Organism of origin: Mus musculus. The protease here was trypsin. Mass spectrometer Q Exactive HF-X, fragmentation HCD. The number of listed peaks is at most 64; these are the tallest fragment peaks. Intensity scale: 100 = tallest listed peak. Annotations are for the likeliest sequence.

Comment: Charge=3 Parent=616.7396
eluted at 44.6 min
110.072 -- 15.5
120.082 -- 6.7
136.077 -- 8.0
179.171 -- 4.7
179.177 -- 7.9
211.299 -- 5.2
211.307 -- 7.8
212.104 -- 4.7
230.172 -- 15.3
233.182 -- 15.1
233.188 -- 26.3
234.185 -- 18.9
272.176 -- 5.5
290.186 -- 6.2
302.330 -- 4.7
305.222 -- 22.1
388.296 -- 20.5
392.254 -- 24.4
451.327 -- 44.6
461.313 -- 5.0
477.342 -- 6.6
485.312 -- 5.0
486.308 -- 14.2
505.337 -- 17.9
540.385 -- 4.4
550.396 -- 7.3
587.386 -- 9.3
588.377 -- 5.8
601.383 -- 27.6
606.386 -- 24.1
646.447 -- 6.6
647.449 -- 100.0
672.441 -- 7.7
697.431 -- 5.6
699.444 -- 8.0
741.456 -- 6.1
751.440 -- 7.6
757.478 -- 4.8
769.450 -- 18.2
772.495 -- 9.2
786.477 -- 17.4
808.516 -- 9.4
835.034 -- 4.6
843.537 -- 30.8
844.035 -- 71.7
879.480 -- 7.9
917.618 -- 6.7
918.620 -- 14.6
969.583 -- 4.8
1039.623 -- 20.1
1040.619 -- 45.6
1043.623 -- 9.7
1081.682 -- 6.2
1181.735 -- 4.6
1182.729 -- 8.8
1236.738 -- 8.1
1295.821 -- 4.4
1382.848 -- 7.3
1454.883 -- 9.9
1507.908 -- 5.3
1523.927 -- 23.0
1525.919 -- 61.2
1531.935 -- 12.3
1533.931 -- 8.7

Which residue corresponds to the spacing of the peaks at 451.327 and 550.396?
gap=99.069; residue=valine (V); residue mass=99.068

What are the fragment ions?
imm(Y) at 136.077, b1 at 392.254, y1 at 451.327, a2 at 477.342, b2 at 505.337, y4++ at 540.385, y2 at 550.396, b3-H2O at 588.377, b5++ at 601.383, b3 at 606.386, y3 at 647.449, y6++ at 672.441, int TYK[TMTpro] at 697.431, b7++ at 699.444, a4 at 741.456, b4-H2O at 751.440, b4 at 769.450

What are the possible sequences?
[TMTpro]-SITYK[TMTpro]PVK[TMTpro]
Confidence in the match: 0.99

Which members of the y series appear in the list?
y1, y2, y3, y4 and y6.